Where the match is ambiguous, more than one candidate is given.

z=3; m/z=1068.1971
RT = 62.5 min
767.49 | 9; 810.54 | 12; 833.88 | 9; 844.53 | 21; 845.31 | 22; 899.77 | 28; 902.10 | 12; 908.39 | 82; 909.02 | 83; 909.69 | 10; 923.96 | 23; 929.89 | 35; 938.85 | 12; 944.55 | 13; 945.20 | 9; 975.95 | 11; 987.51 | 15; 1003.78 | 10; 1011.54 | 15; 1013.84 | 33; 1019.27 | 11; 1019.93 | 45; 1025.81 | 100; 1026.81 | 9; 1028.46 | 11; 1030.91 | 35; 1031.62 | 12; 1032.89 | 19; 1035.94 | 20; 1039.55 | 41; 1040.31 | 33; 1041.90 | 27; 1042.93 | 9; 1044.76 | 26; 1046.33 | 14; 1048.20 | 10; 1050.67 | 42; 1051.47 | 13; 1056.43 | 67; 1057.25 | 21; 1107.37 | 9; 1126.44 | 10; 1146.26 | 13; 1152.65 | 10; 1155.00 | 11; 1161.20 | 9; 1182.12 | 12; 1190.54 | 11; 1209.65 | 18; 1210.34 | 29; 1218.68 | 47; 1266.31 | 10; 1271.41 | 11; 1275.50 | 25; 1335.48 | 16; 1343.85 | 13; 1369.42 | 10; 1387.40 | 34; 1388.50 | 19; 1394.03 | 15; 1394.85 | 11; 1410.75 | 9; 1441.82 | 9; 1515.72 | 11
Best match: ATAGDTHLGGEDFDNRLVNHFVEEFKRK
Est. probability: 0.90
Other candidates: none in contention
PTMs: none; Formula: C140H212N42O45; Precursor error: +3.2 ppm; Matched intensity: 22%; Protein match: Heat shock 70 kDa protein 1A (HSPA1A, P0DMV8); Residues: 221-248; Protein's organism: Homo sapiens; Measured neutral mass: 3201.569 Da; Stretches of unproven order: A1-T2, A3-D5, G9-D12, F13-D14, N15-R27
Ions assigned: y14++ 908.39; y16++ 1039.55; y20++ 1218.68; y21++ 1275.50; y22++ 1343.85; y23+++ 929.89; y26++ 1515.72; b8 767.49; b27+++ 1019.93

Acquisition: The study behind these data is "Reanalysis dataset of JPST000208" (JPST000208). The sample derives from Homo sapiens. Conditions of this sample: material: cultured cells; health: colorectal cancer; mixed cell lines: SW480 (non-metastatic) and SW620 (metastatic). For digestion, trypsin was used. Instrument for these spectra: LTQ Orbitrap Velos. MS2 resolution: low (0.5 m/z tolerance).